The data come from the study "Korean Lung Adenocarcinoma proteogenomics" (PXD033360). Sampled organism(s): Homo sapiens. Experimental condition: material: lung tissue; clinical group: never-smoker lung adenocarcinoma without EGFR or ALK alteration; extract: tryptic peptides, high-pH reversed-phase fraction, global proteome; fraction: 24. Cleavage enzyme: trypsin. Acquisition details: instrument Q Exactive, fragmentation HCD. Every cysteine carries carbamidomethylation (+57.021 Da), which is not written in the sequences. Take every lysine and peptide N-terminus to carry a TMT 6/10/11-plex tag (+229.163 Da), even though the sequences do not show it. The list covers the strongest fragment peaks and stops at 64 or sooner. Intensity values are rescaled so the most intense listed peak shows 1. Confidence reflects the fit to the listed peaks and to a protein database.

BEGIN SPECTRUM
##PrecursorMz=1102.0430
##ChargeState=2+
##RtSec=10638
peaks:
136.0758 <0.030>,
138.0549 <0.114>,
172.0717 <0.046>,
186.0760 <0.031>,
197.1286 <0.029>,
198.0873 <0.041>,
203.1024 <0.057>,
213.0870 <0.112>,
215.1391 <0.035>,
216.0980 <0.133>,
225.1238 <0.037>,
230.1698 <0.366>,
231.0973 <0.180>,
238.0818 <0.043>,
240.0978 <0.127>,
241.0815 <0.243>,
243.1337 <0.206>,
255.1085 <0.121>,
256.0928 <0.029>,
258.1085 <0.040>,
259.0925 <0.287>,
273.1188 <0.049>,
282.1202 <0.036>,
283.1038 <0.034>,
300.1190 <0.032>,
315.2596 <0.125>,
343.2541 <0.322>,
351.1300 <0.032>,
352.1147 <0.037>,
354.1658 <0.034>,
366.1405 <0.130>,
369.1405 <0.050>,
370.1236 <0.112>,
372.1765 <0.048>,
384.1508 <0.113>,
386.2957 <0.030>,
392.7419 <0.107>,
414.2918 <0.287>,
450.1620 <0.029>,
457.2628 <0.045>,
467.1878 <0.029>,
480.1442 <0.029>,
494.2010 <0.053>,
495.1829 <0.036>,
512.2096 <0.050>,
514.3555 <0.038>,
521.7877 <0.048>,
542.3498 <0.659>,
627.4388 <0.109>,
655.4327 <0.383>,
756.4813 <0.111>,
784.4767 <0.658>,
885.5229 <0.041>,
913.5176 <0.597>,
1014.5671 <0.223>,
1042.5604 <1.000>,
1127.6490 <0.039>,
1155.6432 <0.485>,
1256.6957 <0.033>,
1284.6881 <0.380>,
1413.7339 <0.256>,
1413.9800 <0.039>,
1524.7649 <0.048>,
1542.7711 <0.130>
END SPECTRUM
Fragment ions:
343.25: b1 +I
414.29: b2 +A
542.35: b3 +Q
655.43: b4 +L
784.48: b5 +E
913.52: b6 +E
1042.56: b7 +E
1155.64: b8 +L
1284.69: b9 +E
1413.73: b10 +E
1542.77: b11 +E
243.13: y2-H2O
1524.76: b11-H2O
315.26: a1
386.30: a2
514.36: a3
627.44: a4
756.48: a5
885.52: a6
1014.57: a7
1127.65: a8
1256.70: a9
172.07: internal GN
198.09: internal NT-H2O
203.10: internal TE-CO
213.09: internal TE-H2O
216.10: internal NT
231.10: internal TE
240.10: internal EQ-H2O
241.08: internal EE-H2O
255.11: internal GNT-H2O
258.11: internal EQ
259.09: internal EE
273.12: internal GNT
354.17: internal LEE-H2O
372.18: internal LEE
230.17: intact tag
Interpretation: IAQLEEELEEEQGNTEL
Certainty: confident, 99%
PTMs: only the fixed ones; Molecular formula: C90[13C]4H152N21[15N]O38; Monoisotopic mass: 2202.0742 Da; Precursor error: -1.3 ppm; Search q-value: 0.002; Organism: Homo sapiens; Neutral mass: 2202.071 Da; Peptide ends: one end was not made by the enzyme